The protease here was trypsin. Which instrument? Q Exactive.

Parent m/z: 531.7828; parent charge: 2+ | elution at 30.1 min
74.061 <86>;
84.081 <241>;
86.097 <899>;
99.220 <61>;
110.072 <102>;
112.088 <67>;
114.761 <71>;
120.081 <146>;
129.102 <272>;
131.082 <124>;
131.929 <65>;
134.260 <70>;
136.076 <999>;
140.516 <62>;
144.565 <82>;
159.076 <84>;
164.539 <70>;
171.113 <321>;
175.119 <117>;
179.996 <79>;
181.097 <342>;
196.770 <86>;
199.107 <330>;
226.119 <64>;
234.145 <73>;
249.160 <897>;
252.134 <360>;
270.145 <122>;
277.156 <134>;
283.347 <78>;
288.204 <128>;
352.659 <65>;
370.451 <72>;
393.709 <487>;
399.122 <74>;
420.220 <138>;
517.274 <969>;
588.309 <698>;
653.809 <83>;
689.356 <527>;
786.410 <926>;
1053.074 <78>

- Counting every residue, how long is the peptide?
  Peptide length = 10 residues.

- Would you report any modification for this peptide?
  Nope.

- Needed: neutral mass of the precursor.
  1061.551 Da = 2 × (m/z − 1.00728).

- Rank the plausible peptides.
  IYPTAPGTSR
Reliability: firm

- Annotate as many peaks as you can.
  136.076 imm(Y); 517.274 y5; 786.410 y8; 86.097 imm(L/I); 249.160 a2; 588.309 y6; 689.356 y7; 393.709 y8(2+); 252.134 PTA-H2O internal; 181.097 PT-H2O internal; 199.107 PT internal; 171.113 PT-CO internal; 420.220 y4; 277.156 b2; 131.082 GT-CO internal; 270.145 PTA internal; 175.119 y1; 74.061 imm(T); 159.076 GT internal; 112.088 imm(R-NH3); 226.119 APG internal

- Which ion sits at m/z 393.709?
  At m/z 393.709: y8(2+), corresponding to the last 8 residues (PTAPGTSR), charge 2+.

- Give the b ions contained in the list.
  b2.

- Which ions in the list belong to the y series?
  y1, y4, y5, y6, y7 and y8.